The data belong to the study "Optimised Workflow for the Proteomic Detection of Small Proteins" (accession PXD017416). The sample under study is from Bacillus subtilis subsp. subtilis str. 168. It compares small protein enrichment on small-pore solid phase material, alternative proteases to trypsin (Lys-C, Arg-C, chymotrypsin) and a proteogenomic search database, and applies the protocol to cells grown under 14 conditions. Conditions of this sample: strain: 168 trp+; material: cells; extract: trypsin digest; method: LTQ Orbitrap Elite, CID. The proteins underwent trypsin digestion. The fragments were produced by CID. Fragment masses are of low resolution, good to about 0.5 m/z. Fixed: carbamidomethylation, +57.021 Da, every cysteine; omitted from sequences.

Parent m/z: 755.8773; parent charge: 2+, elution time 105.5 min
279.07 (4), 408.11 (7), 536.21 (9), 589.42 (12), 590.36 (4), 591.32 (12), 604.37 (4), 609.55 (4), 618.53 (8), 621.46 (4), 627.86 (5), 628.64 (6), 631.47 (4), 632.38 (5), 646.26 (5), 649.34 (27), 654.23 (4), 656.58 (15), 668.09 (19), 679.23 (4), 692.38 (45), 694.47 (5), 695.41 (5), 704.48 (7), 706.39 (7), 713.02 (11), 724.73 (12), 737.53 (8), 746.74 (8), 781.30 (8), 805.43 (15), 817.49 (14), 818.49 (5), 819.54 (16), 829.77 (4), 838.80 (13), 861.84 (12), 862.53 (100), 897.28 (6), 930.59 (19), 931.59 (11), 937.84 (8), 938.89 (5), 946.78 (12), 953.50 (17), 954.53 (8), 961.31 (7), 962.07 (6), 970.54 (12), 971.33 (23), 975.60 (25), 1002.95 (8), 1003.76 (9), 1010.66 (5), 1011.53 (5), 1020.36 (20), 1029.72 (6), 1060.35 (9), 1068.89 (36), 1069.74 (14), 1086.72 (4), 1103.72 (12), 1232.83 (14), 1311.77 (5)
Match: MFEQLGITDESLK
P(correct): 99%
Modifications: none
Molecular formula: C66H107N15O23S
Calculated mass: 1509.7385 Da
Backbone bonds with an ion: 7 of 12
Source protein: Methionine--tRNA ligase (metG, P37465)
Position in protein: 485-497
Species: Bacillus subtilis
Annotated peaks: 591.32 [y5], 692.38 [y6], 805.43 [y7], 862.53 [y8], 975.60 [y9], 1103.72 [y10], 1232.83 [y11], 279.07 [b2], 408.11 [b3], 536.21 [b4], 649.34 [b5], 706.39 [b6], 819.54 [b7], 1086.72 [y10-NH3], 631.47 [b5-H2O], 632.38 [b5-NH3], 621.46 [a5], 746.74 [precursor-H2O++]